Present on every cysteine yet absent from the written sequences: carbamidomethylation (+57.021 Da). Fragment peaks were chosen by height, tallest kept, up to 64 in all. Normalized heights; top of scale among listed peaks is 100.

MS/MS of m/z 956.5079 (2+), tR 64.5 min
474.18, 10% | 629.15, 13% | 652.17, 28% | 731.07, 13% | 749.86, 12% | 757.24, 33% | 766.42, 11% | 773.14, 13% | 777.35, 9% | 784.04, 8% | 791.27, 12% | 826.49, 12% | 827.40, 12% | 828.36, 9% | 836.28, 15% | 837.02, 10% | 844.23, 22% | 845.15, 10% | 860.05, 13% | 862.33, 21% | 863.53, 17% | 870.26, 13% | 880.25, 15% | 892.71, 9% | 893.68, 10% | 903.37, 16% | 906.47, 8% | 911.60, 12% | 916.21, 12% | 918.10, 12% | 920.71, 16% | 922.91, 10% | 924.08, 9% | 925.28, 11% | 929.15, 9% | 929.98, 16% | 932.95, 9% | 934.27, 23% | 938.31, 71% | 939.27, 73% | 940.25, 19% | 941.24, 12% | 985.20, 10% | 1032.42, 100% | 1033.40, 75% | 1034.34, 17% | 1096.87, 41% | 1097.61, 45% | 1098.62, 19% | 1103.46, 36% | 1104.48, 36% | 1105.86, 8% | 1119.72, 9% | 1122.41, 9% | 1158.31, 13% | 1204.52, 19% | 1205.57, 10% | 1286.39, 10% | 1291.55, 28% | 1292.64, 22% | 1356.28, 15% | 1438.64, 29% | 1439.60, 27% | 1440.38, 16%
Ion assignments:
- 1032.42: y(9)
- 1033.40: y(9) isotope
- 1103.46: y(10)
- 1438.64: y(13)
- 652.17: y(5)
- 1291.55: y(12)
- 1439.60: y(13) isotope
- 1292.64: y(12) isotope
- 862.33: b(9)-H2O
- 1204.52: y(11)
- 836.28: y(7)
- 880.25: b(9)
- 791.27: b(8)-H2O
- 1205.57: y(11) isotope
- 474.18: b(5)
Candidates, best first:
- ISSSVFSTAPVAIYQVDK, probable
Modified residues: none
Formula: C87H138N20O28
Calculated monoisotopic mass: 1910.9989 Da
Measured neutral mass: 1911.001 Da

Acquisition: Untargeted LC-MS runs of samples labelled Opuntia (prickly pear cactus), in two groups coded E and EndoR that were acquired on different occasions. Enzymatic digestion was performed using trypsin. Fragmentation was carried out by CID. Fragment m/z values are accurate only to about 0.5.